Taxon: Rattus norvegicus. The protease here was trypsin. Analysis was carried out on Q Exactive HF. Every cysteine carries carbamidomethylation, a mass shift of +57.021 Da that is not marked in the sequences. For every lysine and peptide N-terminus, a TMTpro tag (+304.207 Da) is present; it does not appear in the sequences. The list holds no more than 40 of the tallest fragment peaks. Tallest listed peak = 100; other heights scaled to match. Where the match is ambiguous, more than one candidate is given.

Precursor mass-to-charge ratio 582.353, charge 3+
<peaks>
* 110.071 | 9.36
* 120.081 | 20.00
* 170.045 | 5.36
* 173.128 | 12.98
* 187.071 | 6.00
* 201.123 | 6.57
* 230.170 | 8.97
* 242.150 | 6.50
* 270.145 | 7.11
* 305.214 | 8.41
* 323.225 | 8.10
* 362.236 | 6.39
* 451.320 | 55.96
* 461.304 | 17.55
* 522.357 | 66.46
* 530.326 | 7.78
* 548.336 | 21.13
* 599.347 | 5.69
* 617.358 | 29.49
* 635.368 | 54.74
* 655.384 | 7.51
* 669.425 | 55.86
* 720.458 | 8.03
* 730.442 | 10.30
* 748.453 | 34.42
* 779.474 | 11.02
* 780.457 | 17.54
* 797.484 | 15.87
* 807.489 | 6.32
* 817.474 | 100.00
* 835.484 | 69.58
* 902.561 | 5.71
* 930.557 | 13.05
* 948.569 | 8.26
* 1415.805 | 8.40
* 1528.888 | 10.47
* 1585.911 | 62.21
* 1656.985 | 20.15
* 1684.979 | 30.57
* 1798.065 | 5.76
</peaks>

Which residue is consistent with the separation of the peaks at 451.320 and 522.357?
Taking the difference yields 71.037, in agreement with alanine (A), residue mass 71.037.

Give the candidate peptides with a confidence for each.
#1 GVSSLSIQFAK | high, 99%

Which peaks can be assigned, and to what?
[(451.320, "y1"), (522.357, "y2"), (669.425, "y3"), (797.484, "y4"), (362.236, "b1"), (461.304, "b2"), (548.336, "b3"), (635.368, "b4"), (748.453, "b5"), (835.484, "b6"), (948.569, "b7"), (779.474, "y4-H2O"), (780.457, "y4-NH3"), (530.326, "b3-H2O"), (617.358, "b4-H2O"), (730.442, "b5-H2O"), (817.474, "b6-H2O"), (930.557, "b7-H2O"), (720.458, "a5"), (807.489, "a6"), (173.128, "SL-CO internal"), (201.123, "SL internal"), (242.150, "IQ internal"), (120.081, "immonium F"), (305.214, "tag ion")]

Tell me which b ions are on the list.
b1, b2, b3, b4, b5, b6 and b7.